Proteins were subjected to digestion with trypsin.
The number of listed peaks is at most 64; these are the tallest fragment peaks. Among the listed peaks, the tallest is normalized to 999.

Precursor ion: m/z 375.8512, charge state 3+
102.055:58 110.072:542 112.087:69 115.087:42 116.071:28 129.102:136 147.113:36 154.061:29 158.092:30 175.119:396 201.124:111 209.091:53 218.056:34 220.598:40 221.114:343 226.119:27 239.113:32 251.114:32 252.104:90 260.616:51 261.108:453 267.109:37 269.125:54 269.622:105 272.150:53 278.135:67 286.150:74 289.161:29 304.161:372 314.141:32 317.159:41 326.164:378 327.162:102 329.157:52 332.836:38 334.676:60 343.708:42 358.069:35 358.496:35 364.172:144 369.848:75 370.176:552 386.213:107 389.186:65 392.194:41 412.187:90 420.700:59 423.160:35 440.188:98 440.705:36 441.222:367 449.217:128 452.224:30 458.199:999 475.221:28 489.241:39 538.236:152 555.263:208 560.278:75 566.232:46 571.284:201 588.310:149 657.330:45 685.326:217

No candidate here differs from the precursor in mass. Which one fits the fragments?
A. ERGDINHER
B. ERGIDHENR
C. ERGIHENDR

A fits best. Matches (b and y ions) = 13 for A, 8 for B and 4 for C.

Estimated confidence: 0.99
Labelled peaks: 102.055 a1; 110.072 H immonium; 112.087 R-NH3 immonium; 158.092 y1-NH3; 175.119 y1; 220.598 b4-H2O++; 221.114 y3++; 239.113 int. HE-CO; 267.109 int. HE; 269.125 b2-NH3; 269.622 y4-NH3++; 278.135 y4++; 286.150 b2; 304.161 y2; 326.164 y5-NH3++; 329.157 int. RGD; 332.836 y8+++; 334.676 y5++; 369.848 precursor-H2O+++; 370.176 precursor-NH3+++; 392.194 y6++; 412.187 y7-NH3++; 420.700 y7++; 440.188 b4-H2O; 441.222 y3; 458.199 b4; 538.236 y4-NH3; 555.263 y4; 571.284 b5; 657.330 a6; 685.326 b6